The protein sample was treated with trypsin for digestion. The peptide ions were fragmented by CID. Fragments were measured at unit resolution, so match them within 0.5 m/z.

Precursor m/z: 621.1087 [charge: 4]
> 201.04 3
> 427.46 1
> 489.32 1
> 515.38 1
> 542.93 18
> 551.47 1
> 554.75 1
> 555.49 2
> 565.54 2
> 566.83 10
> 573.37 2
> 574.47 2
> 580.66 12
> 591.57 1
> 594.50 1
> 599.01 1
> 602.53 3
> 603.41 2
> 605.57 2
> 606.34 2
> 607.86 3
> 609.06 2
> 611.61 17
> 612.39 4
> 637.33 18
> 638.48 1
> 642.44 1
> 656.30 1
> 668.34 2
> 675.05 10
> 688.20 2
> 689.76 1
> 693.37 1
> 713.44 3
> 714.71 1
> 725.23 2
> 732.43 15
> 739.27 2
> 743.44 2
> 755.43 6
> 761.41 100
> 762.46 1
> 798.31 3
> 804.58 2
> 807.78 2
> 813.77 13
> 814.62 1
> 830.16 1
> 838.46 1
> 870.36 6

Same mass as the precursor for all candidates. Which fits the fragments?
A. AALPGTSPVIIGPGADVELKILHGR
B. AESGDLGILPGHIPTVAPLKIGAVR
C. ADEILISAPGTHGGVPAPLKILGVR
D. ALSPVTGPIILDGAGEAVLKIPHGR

B, that is, AESGDLGILPGHIPTVAPLKIGAVR. The b and y ions that match come to 1 for A, 20 for B, 8 for C and 2 for D.

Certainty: 0.99
Annotated peaks:
- b2+, 201.04
- y16+++, 542.93
- y17+++, 580.66
- y12++, 611.61
- y19+++, 637.33
- y20+++, 675.05
- b8-H2O+, 725.23
- y22+++, 732.43
- b8+, 743.44
- y23+++, 761.41
- y16++, 813.77
- y17++, 870.36